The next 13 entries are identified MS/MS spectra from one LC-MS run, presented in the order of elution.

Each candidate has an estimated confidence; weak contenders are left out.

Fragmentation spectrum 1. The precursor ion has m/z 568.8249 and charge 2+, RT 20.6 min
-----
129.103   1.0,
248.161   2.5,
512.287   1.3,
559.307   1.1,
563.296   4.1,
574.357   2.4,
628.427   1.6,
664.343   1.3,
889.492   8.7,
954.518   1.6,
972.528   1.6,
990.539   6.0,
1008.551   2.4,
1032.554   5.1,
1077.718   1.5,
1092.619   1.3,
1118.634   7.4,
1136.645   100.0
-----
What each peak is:
1136.645 → precursor+
889.492 → b7+
990.539 → b8+
563.296 → b4+
248.161 → y2+
574.357 → y5+
972.528 → b8-H2O+
664.343 → b5+
129.103 → y1-H2O+
Candidates:
#1 RKYDTPKTK, secure, 99%
Mods: none
Formula: C50H85N15O15
Theoretical neutral mass: 1135.6350 Da
Precursor error: +0.3 ppm
Protein's organism: Homo sapiens
Order not fixed by the main ion series: R1-D4, P6-K7

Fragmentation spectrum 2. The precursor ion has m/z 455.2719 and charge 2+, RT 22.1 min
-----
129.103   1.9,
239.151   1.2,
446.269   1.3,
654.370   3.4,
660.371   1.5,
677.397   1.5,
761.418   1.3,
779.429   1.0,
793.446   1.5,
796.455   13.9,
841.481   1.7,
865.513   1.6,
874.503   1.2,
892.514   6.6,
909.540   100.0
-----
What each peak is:
909.540 → precursor+
654.370 → y6+
660.371 → b6-NH3+
677.397 → b6+
793.446 → y7-NH3+
446.269 → precursor-H2O++
761.418 → b7-NH3+
239.151 → b2-NH3+
Candidates:
#1 VRAGHRTL, probable, 90%
Mods: none
Formula: C38H68N16O10
Theoretical neutral mass: 908.5304 Da
Precursor error: -1.3 ppm
Protein's organism: Homo sapiens
Order not fixed by the main ion series: V1-R2, A3-R6, T7-L8

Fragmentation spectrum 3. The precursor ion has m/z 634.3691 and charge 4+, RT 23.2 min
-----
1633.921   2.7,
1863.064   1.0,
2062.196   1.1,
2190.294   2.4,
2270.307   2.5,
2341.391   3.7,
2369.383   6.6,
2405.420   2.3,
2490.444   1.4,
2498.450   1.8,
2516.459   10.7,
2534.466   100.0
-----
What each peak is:
2534.466 → precursor+
2369.383 → b21+
2341.391 → a21+
1633.921 → y14+
2270.307 → b20+
2190.294 → y19+
2405.420 → y21+
2062.196 → y18+
1863.064 → y16+
Candidates:
#1 [Acetyl]-SSKKAKTKTTKKRPQRATSNVF, probable, 90%
Mods: acetylation on the N-terminus
Formula: C109H192N36O33
Theoretical neutral mass: 2533.4453 Da
Precursor error: +0.8 ppm
Protein's organism: Homo sapiens
Order not fixed by the main ion series: S2-K3, A5-K6, T7-K8, T9-N20

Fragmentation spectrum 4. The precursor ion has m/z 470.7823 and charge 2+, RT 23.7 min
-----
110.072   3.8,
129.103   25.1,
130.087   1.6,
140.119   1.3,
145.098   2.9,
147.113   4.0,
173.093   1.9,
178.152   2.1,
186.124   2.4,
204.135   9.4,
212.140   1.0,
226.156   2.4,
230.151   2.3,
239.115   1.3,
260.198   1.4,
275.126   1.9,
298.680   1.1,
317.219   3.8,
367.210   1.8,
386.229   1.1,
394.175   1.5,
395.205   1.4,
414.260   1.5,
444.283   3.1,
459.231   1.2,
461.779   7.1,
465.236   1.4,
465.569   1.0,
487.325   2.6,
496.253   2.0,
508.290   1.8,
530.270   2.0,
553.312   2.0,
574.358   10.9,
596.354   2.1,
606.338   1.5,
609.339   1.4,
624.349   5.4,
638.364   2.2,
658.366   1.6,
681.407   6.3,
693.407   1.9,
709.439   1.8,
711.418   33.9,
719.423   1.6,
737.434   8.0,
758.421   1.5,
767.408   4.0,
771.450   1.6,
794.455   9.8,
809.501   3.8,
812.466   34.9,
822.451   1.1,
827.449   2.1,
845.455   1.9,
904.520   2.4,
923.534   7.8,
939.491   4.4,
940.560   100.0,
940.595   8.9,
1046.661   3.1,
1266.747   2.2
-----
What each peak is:
940.560 → precursor+
812.466 → y8+
711.418 → y7+
129.103 → y1-H2O+
574.358 → y6+
794.455 → b8+
204.135 → y2+
737.434 → b7+
461.779 → precursor-H2O++
624.349 → b6+
147.113 → y1+
110.072 → immonium H
317.219 → y3+
487.325 → y5+
186.124 → y2-H2O+
230.151 → b2+
596.354 → a6+
693.407 → y7-H2O+
709.439 → a7+
367.210 → b3+
130.087 → y1-NH3+
719.423 → b7-H2O+
606.338 → b6-H2O+
395.205 → int HSGI
212.140 → b2-H2O+
Candidates:
#1 KTHSGILGK, secure, 99%
Mods: none
Formula: C41H73N13O12
Theoretical neutral mass: 939.5502 Da
Precursor error: -0.1 ppm
Protein's organism: Homo sapiens
Order not fixed by the main ion series: G5-I6

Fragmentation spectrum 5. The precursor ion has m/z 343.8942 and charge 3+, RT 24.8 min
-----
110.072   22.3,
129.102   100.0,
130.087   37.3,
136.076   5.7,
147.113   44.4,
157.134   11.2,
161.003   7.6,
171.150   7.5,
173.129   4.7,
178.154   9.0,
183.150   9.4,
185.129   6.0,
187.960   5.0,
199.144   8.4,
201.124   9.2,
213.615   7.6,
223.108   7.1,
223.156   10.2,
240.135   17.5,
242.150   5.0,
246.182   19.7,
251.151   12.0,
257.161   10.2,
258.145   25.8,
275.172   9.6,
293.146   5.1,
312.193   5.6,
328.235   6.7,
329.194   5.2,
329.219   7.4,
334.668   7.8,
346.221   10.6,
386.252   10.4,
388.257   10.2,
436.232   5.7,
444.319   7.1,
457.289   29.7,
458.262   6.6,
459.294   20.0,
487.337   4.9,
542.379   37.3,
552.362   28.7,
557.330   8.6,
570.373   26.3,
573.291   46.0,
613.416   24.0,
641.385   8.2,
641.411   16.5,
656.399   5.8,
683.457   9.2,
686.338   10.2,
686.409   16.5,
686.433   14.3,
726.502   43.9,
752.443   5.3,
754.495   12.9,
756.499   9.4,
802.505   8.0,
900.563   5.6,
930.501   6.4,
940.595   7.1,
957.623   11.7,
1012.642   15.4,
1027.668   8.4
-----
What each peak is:
129.102 → y1-H2O+
147.113 → y1+
130.087 → y1-NH3+
246.182 → y2+
802.505 → y7+
329.219 → b3+
444.319 → y4+
458.262 → b4+
312.193 → b3-NH3+
173.129 → y3++
Candidates:
#1 KVTEKVVVK, secure, 99%
Mods: none
Formula: C47H88N12O13
Theoretical neutral mass: 1028.6594 Da
Precursor error: +1.3 ppm
Protein's organism: Homo sapiens
Order not fixed by the main ion series: K1-V2
Apparently also in the isolation window: ATRKLALQK [z=3] - y2+ 275.172, b3+ 329.194, y3+ 388.257, b4+ 457.289, y4+ 459.294, b5+ 570.373, b6+ 641.411, b7+ 754.495, y8+ 957.623

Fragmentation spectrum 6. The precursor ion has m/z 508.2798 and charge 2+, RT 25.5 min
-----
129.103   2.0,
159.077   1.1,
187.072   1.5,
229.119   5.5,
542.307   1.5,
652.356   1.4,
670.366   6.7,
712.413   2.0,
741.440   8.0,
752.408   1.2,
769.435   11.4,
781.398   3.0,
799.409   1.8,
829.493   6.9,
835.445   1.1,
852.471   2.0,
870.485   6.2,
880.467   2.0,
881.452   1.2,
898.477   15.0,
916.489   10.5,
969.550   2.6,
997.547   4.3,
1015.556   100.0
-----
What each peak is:
1015.556 → precursor+
898.477 → b8+
769.435 → b7+
741.440 → a7+
829.493 → y7+
670.366 → b6+
870.485 → a8+
229.119 → y2-H2O+
880.467 → b8-H2O+
542.307 → b5+
187.072 → b2+
652.356 → b6-H2O+
881.452 → b8-NH3+
752.408 → b7-NH3+
159.077 → a2+
Candidates:
#1 GEARKQVEV, secure, 99%
Mods: none
Formula: C42H74N14O15
Theoretical neutral mass: 1014.5458 Da
Precursor error: -0.7 ppm
Protein's organism: Homo sapiens
Order not fixed by the main ion series: G1-E2, A3-K5

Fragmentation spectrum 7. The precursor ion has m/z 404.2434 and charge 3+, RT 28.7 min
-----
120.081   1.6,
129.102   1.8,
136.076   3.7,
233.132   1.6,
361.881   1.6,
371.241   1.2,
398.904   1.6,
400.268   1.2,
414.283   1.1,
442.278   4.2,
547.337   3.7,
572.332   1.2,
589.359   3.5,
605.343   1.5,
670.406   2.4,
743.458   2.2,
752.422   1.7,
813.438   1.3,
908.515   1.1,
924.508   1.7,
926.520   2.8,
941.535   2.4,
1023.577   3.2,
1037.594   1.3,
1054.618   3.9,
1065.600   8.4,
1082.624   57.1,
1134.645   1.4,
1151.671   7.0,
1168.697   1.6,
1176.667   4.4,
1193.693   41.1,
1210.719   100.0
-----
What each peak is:
1210.719 → precursor+
442.278 → b4+
1054.618 → y8+
136.076 → immonium Y
589.359 → y4-NH3+
941.535 → y7+
129.102 → y1-H2O+
924.508 → y7-NH3+
120.081 → immonium F
605.343 → b5+
1037.594 → y8-NH3+
371.241 → b3+
908.515 → b7+
414.283 → a4+
Candidates:
#1 RLTAYFRRK, probable, 90%
Mods: none
Formula: C55H91N19O12
Theoretical neutral mass: 1209.7095 Da
Precursor error: -0.9 ppm
Protein's organism: Homo sapiens
Order not fixed by the main ion series: F6-R7, R8-K9

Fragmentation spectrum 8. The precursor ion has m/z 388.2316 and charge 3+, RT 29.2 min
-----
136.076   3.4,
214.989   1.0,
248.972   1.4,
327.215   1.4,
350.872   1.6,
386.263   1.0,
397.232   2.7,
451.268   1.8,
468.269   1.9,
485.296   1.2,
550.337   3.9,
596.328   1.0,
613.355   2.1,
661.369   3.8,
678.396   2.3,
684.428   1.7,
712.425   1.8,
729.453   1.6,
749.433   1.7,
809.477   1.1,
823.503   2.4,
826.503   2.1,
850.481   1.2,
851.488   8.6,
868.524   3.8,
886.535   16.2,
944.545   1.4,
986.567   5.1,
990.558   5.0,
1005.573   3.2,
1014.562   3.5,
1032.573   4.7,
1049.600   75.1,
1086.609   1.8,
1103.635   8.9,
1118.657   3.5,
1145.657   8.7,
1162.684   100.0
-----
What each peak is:
1162.684 → precursor+
550.337 → y4+
868.524 → b7+
661.369 → y5-NH3+
1014.562 → b8-NH3+
136.076 → immonium Y
397.232 → b3-NH3+
678.396 → y5+
613.355 → b5+
468.269 → b4-NH3+
451.268 → y3+
712.425 → b6+
749.433 → y6+
684.428 → a6+
850.481 → y7+
485.296 → b4+
386.263 → a3+
596.328 → b5-NH3+
Candidates:
#1 RRTAQVRYL, secure, 99%
Mods: none
Formula: C50H87N19O13
Theoretical neutral mass: 1161.6731 Da
Precursor error: -0.1 ppm
Protein's organism: Homo sapiens
Order not fixed by the main ion series: Y8-L9

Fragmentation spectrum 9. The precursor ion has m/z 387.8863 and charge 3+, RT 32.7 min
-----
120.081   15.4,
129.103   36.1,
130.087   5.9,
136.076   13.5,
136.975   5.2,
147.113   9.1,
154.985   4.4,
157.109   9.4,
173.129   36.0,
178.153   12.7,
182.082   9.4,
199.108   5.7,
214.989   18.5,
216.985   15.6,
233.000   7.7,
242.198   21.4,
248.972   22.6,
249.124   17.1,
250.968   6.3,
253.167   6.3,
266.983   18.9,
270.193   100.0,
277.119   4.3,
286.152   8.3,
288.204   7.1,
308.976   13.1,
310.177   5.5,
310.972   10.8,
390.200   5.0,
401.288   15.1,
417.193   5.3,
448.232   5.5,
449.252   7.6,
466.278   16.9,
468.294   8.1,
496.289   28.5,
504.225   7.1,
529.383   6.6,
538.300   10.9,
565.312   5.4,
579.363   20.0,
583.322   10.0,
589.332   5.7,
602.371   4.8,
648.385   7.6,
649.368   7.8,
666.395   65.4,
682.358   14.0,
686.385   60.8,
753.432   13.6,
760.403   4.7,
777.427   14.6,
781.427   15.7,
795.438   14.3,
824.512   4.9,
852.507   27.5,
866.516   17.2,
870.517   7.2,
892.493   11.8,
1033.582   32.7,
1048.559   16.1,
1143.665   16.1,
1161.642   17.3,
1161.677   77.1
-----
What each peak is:
1161.642 → precursor+
401.288 → y3+
286.152 → b2+
288.204 → y2+
504.225 → b4+
529.383 → y4+
417.193 → b3+
Candidates:
#1 REMSEKIRI, probable, 90%
Mods: none
Formula: C48H88N16O15S
Theoretical neutral mass: 1160.6336 Da
Precursor error: +3.0 ppm
Protein's organism: Homo sapiens
Order not fixed by the main ion series: R1-E2, R8-I9
Apparently also in the isolation window: RLPESLRYK [z=3] - y1+ 147.113, b2+ 270.193, y2+ 310.177, y3+ 466.278, b4+ 496.289, y4+ 579.363, b5+ 583.322, y5+ 666.395, y6+ 795.438, b7+ 852.507, y7+ 892.493

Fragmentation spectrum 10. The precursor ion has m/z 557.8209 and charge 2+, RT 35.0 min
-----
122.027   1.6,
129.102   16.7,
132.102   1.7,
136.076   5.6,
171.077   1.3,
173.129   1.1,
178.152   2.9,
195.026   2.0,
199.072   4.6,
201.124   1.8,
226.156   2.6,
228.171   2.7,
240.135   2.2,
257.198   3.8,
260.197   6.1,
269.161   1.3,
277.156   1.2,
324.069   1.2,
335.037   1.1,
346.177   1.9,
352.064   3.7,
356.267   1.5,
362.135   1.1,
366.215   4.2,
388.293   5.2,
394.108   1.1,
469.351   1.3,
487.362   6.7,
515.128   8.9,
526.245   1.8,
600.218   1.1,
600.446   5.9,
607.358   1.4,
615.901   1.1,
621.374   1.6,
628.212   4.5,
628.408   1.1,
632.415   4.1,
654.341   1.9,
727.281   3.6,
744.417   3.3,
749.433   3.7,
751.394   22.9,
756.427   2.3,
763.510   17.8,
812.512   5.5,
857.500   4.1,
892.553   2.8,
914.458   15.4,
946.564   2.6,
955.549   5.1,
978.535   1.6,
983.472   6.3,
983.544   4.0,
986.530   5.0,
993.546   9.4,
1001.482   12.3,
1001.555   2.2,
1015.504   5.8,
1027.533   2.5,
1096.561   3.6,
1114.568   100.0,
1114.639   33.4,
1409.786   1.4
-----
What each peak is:
1114.639 → precursor+
955.549 → a8+
366.215 → y3+
857.500 → y7+
983.544 → b8+
749.433 → b6+
744.417 → y6+
240.135 → b2-H2O+
132.102 → y1+
621.374 → b5+
607.358 → y5+
269.161 → y2+
Candidates:
#1 KEIHIQPHL, probable, 90%
Mods: none
Formula: C51H83N15O13
Theoretical neutral mass: 1113.6295 Da
Precursor error: -2.0 ppm
Protein's organism: Homo sapiens
Order not fixed by the main ion series: K1-E2

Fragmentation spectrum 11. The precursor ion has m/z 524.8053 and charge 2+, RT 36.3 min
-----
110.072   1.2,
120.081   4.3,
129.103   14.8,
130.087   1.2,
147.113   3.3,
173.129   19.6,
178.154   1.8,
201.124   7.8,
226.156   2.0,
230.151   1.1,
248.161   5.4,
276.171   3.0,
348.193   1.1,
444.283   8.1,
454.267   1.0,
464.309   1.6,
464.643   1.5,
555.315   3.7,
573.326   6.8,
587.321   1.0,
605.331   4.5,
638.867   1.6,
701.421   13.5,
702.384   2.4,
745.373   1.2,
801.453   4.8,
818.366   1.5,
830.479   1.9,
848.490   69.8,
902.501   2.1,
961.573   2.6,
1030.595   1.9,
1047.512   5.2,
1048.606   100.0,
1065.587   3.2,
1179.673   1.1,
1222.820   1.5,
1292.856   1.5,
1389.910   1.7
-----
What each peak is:
1048.606 → precursor+
129.103 → y1-H2O+
248.161 → y2+
801.453 → b8+
120.081 → immonium F
147.113 → y1+
961.573 → y9+
702.384 → b7+
902.501 → b9+
130.087 → y1-NH3+
230.151 → a3+
454.267 → b5+
Candidates:
#1 SVAPVFTVTK, probable, 90%
Mods: none
Formula: C49H81N11O14
Theoretical neutral mass: 1047.5964 Da
Precursor error: -0.4 ppm
Protein's organism: Homo sapiens
Order not fixed by the main ion series: V2-V5, F6-T7

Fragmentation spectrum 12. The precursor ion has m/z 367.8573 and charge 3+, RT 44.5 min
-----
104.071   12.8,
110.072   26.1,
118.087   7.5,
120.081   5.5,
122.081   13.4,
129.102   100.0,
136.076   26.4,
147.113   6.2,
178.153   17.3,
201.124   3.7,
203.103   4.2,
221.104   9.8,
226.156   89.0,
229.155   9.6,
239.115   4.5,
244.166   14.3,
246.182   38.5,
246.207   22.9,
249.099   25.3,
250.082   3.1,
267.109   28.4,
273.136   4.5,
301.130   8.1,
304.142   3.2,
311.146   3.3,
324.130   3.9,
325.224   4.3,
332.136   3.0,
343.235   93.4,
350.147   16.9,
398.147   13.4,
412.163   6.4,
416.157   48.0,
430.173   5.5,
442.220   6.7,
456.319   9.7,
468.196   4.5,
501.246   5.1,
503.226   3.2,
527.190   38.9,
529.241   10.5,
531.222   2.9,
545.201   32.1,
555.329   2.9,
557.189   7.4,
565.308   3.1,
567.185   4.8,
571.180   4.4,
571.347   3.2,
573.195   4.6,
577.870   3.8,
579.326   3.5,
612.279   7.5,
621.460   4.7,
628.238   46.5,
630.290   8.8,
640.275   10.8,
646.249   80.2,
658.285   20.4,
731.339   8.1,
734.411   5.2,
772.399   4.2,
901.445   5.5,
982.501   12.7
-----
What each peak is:
343.235 → y3+
646.249 → b5+
416.157 → int HYD
628.238 → b5-H2O+
246.182 → y2+
545.201 → int EHYD
136.076 → immonium Y
110.072 → immonium H
350.147 → b3-H2O+
982.501 → y8-H2O+
529.241 → int HYDI
456.319 → y4+
229.155 → y2-NH3+
118.087 → y1+
412.163 → int EHY-H2O
430.173 → int EHY
734.411 → y6+
325.224 → y3-H2O+
203.103 → a2+
503.226 → a4+
571.347 → y5+
531.222 → b4+
Candidates:
#1 TEHYDIPKV, probable, 90%
#2 EHYDIPKIS, outside chance, 5%
The fragments do not clearly separate these candidates.
Mods: none
Formula: C50H76N12O16
Theoretical neutral mass: 1100.5502 Da
Precursor error: -0.1 ppm
Protein's organism: Homo sapiens
Order not fixed by the main ion series: T1-H3

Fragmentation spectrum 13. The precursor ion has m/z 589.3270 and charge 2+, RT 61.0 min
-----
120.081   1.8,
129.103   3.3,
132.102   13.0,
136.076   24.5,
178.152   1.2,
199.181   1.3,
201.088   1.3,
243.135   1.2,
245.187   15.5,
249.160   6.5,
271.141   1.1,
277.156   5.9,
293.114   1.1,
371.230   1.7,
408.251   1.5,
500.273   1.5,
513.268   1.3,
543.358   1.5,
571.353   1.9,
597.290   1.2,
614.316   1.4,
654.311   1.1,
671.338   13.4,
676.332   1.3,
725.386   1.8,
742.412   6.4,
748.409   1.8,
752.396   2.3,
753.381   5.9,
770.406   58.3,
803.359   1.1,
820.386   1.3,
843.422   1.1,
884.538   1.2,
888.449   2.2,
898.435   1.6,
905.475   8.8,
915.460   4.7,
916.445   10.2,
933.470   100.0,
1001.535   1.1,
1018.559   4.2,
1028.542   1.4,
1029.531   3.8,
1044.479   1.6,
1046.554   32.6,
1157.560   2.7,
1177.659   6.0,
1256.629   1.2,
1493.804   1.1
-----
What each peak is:
933.470 → b8+
770.406 → b7+
1046.554 → b9+
136.076 → immonium Y
245.187 → y2+
671.338 → b6+
132.102 → y1+
916.445 → b8-NH3+
905.475 → a8+
249.160 → int YL-CO
742.412 → a7+
753.381 → b7-NH3+
277.156 → int YL
915.460 → b8-H2O+
1018.559 → a9+
1029.531 → b9-NH3+
752.396 → b7-H2O+
371.230 → b3+
500.273 → b4+
408.251 → y3+
1028.542 → b9-H2O+
614.316 → b5+
243.135 → int EI
597.290 → b5-NH3+
654.311 → b6-NH3+
271.141 → int NGV
Candidates:
#1 KEIENGVYLI, secure, 99%
Mods: none
Formula: C54H88N12O17
Theoretical neutral mass: 1176.6390 Da
Precursor error: +0.3 ppm
Protein's organism: Homo sapiens
Order not fixed by the main ion series: K1-I3

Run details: Sampled organism(s): Homo sapiens. Digestion protocol: none (no protease). Tandem mass spectra were obtained on Q Exactive HF.